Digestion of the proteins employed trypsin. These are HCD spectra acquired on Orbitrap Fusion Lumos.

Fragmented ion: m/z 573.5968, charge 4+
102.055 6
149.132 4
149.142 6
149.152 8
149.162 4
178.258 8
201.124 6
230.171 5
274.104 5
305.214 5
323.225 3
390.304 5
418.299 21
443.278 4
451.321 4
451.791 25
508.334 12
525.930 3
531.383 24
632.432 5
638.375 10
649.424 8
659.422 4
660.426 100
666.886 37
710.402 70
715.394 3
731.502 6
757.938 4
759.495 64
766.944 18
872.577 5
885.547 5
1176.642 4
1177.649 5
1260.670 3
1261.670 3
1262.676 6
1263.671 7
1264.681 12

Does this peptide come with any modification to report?
Yes. Modification entry: a TMTpro tag on the N-terminus and a TMTpro tag on K15.

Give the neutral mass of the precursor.
By the relation M = (m/z − 1.00728) × 4, M is 2290.358 Da.

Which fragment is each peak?
102.06 = E immonium, 201.12 = internal LS, 274.10 = internal SGE, 305.21 = whole tag, 390.30 = a_1+, 418.30 = b_1+, 443.28 = y_5-NH3++, 451.32 = y_1+, 451.79 = y_5++, 508.33 = y_6++, 531.38 = b_2+, 632.43 = a_3+, 638.38 = y_8++, 649.42 = y_3+, 660.43 = b_3+, 666.89 = y_9++, 710.40 = y_10++, 731.50 = a_4+, 757.94 = y_11-H2O++, 759.50 = b_4+, 766.94 = y_11++, 872.58 = b_5+, 885.55 = y_5-NH3+

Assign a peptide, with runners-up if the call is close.
[+304.2071]-LLEVLSGEMLPRPTK[+304.2071] - firm